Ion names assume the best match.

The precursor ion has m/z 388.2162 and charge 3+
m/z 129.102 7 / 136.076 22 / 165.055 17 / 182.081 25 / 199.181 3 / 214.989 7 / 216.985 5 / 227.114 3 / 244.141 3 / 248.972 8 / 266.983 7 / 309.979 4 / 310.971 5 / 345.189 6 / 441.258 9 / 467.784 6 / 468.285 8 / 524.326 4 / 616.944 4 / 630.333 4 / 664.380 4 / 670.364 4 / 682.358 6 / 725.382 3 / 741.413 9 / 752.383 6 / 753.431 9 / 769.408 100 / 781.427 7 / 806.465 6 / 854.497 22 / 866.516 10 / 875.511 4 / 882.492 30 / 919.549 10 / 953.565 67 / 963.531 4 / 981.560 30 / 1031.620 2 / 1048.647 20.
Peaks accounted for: 182.081 = y1 +Y, 664.380 = y5, 244.141 = b2 +SR, 345.189 = b3 +T, 769.408 = b7, 882.492 = b8 +I, 981.560 = b9 +V, 227.114 = b2-NH3, 752.383 = b7-NH3, 741.413 = a7, 854.497 = a8, 953.565 = a9, 441.258 = int. GNRI, 136.076 = immonium Y
Candidate sequences: {"SRTPGNRIVY": "very strong, 99%"}
Mods: none; Elemental formula: C50H83N17O15; Theoretical neutral mass: 1161.6255 Da; Error: +1.1 ppm; Matched intensity: 66%; Backbone bonds with an ion: 6 of 9; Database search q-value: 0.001; Protein match: Large ribosomal subunit protein eL34 (RPL34, P49207); Organism: Homo sapiens; Measured neutral mass: 1161.627 Da

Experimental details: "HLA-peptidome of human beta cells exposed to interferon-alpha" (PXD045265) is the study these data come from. Sampled organism(s): Homo sapiens. Recorded for this sample: strain: ECN90 beta-cell line; material: pancreatic beta cells; treatment: interferon-alpha; fraction: odd HPLC fractions pool. A protease was not used on the sample before the peptides were measured. MS used: Q Exactive HF.